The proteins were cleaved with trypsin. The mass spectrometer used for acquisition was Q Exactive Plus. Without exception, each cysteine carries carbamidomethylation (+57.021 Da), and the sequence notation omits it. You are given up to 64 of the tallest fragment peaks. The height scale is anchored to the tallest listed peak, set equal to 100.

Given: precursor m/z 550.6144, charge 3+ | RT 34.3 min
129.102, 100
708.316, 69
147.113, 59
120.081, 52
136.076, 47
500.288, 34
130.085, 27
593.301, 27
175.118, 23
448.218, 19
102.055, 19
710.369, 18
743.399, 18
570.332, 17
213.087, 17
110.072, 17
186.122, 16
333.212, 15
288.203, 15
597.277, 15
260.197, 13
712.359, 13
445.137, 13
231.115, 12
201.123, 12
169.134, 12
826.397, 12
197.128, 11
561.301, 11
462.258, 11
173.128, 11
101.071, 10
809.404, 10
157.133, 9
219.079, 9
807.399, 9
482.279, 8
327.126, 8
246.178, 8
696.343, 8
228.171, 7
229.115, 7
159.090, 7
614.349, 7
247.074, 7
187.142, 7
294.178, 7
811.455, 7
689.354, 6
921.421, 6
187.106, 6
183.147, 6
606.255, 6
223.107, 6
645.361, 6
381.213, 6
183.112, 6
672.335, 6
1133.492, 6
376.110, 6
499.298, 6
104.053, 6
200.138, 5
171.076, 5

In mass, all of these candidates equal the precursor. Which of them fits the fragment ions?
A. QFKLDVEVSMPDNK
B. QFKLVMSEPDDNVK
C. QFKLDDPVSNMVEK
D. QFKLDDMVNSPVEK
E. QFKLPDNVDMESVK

Pick E, QFKLPDNVDMESVK. The number of matched b and y ions is 2 for A, 3 for B, 2 for C, 2 for D and 9 for E.

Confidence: confident, 99%
What each peak is: 129.102 -> y1-H2O, 708.316 -> y6, 147.113 -> y1, 120.081 -> F immonium, 500.288 -> b4-NH3, 130.085 -> y1-NH3, 593.301 -> y5, 102.055 -> E immonium, 333.212 -> y3, 712.359 -> b6-NH3, 826.397 -> b7-NH3, 462.258 -> y4, 101.071 -> a1, 807.399 -> y7, 327.126 -> int(PDN), 246.178 -> y2, 228.171 -> y2-H2O, 921.421 -> y8, 1133.492 -> y10, 499.298 -> b4-H2O, 104.053 -> M immonium